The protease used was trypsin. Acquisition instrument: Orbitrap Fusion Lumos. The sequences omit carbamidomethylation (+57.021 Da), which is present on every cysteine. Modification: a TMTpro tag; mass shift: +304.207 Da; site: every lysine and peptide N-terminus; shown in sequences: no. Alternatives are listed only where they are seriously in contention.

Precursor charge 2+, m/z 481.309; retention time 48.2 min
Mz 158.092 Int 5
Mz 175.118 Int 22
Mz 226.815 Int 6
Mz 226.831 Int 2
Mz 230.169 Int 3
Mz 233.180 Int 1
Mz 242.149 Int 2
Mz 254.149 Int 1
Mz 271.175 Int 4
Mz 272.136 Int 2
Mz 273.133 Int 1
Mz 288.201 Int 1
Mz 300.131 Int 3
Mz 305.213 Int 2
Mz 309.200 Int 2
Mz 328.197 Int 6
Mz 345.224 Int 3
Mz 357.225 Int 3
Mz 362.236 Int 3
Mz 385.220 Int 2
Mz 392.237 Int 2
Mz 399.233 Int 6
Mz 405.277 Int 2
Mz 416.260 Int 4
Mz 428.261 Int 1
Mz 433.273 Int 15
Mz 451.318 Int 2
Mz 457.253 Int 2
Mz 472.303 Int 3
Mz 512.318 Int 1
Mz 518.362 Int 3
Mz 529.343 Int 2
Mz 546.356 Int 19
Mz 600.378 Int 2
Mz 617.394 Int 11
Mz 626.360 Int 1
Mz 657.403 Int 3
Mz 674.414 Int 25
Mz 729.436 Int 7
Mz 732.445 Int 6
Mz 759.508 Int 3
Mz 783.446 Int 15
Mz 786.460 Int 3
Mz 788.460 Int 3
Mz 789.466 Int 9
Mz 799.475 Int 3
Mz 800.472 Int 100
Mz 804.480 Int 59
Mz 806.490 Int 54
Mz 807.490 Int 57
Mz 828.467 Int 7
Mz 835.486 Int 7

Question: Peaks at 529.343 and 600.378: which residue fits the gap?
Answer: Gap: 71.035 | Match: alanine (A) | Residue mass: 71.037

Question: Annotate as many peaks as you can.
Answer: 674.414 is b5, 175.118 is y1, 546.356 is b3, 433.273 is b2, 617.394 is b4, 328.197 is y3-NH3, 399.233 is y4-NH3, 158.092 is y1-NH3, 271.175 is y2-NH3, 416.260 is y4, 518.362 is a3, 362.236 is b1, 472.303 is precursor-H2O++, 345.224 is y3, 600.378 is y6, 529.343 is y5, 242.149 is IAG internal, 405.277 is a2, 305.213 is tag ion, 288.201 is y2, 512.318 is y5-NH3

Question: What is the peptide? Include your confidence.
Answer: GAIAGLR (confidence 99%)

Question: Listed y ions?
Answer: y1, y2, y3, y4, y5 and y6.